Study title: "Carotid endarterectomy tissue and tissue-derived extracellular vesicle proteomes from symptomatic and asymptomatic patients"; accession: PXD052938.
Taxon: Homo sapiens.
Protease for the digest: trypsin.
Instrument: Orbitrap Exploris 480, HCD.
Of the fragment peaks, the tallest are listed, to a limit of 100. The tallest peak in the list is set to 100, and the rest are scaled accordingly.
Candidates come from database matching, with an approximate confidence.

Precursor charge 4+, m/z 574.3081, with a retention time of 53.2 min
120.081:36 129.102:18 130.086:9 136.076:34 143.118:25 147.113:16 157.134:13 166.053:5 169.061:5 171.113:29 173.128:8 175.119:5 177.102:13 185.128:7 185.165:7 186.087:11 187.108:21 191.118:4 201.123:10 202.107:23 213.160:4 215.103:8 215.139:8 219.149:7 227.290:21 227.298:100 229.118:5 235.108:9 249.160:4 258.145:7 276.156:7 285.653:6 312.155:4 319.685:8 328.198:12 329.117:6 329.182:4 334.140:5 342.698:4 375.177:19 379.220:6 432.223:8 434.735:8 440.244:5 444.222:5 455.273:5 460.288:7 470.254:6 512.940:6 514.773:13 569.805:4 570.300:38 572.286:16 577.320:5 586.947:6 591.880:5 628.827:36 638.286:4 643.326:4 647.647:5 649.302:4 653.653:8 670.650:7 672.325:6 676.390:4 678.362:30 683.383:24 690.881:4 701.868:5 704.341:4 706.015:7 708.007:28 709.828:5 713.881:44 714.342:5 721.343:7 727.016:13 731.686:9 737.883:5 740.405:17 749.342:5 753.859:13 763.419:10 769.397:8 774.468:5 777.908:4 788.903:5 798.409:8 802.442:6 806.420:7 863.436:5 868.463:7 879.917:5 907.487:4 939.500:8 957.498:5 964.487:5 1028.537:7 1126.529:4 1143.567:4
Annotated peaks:
- y1, 147.113
- y2, 276.156
- y5, 577.320
- y6, 676.390
- y7, 763.419
- y9, 957.498
- y10, 1028.537
- y10++, 514.773
- y11, 1143.567
- y11++, 572.286
- y12++, 628.827
- y13++, 678.362
- y14++, 713.881
- y15++, 777.908
- y16++, 806.420
- b4, 455.273
- b5, 570.300
- b5++, 285.653
- b6, 683.383
- b7, 740.405
- b8, 868.463
- b8++, 434.735
- b9, 939.500
- b9++, 470.254
- y1-H2O, 129.102
- y1-NH3, 130.086
- y2-H2O, 258.145
- y11-NH3, 1126.529
- y15-NH3++, 769.397
- precursor-H2O++++, 569.805
Interpretation: LRGQDLGQAVLDAGHSVSTLEK, 0.99
Mods: none | Formula: C97H164N30O34 | Calculated monoisotopic mass: 2293.2026 Da | Precursor mass error: +0.3 ppm | Matched intensity: 34% | Species: Homo sapiens